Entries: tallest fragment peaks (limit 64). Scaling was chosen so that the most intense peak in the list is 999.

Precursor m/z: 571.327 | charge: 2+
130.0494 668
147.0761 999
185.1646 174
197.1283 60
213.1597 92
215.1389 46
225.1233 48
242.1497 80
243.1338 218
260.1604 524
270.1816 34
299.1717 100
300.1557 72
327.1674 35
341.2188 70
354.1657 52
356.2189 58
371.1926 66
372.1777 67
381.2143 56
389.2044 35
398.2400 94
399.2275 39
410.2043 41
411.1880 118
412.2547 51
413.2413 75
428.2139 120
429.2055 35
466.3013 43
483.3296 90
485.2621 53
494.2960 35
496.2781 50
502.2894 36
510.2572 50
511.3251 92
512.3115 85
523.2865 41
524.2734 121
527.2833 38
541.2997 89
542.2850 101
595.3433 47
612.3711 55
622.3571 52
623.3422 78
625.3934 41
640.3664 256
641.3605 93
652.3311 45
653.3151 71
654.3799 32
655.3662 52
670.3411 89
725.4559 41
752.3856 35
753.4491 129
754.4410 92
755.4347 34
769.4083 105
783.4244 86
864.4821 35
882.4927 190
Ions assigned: 147.0761: y1 +Q | 260.1604: y2 +L | 389.2044: y3 +E | 502.2894: y4 +I | 213.1597: b2 +VL | 341.2188: b3 +Q | 398.2400: b4 +G | 511.3251: b5 +L | 640.3664: b6 +E | 753.4491: b7 +I | 882.4927: b8 +E | 130.0494: y1-17 | 242.1497: y2-18 | 243.1338: y2-17 | 371.1926: y3-18 | 372.1777: y3-17 | 485.2621: y4-17 | 783.4244: y7-18 | 381.2143: b4-17 | 494.2960: b5-17 | 622.3571: b6-18 | 623.3422: b6-17 | 864.4821: b8-18 | 185.1646: a2 | 483.3296: a5 | 612.3711: a6 | 725.4559: a7 | 299.1717: LQG internal | 300.1557: GLE internal | 356.2189: LEI internal | 412.2547: LQGL internal | 413.2413: GLEI internal | 428.2139: QGLE internal
Proposed peptide: VLQGLEIELQ (confidence 99%)
Modified residues: none
Chemical formula: C51H88N12O17
Matched intensity: 72%
Backbone bonds with an ion: 8 of 9
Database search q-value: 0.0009
Species: Homo sapiens
Precursor neutral mass: 1140.639 Da
Order not shown by the fragments: V1-L2

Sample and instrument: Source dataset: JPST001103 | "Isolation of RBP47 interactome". Taxon: Arabidopsis thaliana. Sample conditions: material: leaf; extract: anti-GFP immunoprecipitate, on-bead tryptic digest. The peptides come from proteins digested with trypsin. Instrument | LTQ Orbitrap.